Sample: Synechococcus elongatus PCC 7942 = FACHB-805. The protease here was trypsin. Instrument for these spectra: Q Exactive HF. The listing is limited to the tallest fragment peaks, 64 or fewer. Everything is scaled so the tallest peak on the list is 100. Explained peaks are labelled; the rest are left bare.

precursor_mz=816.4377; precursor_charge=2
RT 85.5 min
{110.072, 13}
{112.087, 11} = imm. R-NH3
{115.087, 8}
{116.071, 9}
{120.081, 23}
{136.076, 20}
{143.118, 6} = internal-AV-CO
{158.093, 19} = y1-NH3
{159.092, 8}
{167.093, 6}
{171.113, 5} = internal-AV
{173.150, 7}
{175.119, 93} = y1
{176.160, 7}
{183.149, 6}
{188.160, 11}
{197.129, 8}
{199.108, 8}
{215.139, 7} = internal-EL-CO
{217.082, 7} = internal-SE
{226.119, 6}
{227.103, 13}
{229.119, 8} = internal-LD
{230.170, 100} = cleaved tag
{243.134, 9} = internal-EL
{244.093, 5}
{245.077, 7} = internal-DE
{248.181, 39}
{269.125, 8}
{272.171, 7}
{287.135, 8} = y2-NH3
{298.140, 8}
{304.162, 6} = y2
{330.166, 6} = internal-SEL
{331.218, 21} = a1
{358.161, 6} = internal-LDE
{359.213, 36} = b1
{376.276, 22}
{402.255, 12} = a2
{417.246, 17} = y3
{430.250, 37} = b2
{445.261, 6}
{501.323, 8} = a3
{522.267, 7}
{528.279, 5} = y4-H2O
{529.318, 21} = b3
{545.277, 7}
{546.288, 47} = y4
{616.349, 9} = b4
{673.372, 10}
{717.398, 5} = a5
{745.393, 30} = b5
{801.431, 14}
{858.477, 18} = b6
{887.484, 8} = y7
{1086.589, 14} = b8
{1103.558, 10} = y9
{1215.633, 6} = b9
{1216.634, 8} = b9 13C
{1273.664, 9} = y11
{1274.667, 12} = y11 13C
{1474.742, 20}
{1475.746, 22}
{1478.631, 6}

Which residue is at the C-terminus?
R (arginine).

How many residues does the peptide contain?
12 amino acid residues.

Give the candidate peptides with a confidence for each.
1) (+229.16)-EAVSELLDELER: firm, 99%

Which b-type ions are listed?
b1, b2, b3, b4, b5, b6, b8 and b9.

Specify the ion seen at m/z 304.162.
For m/z 304.162, the assignment is y2: the last 2 residues (ER), charge 1+.

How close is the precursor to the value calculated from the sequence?
theoretical_mz=816.4381; error=-0.5 ppm.

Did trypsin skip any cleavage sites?
Missed sites: 0.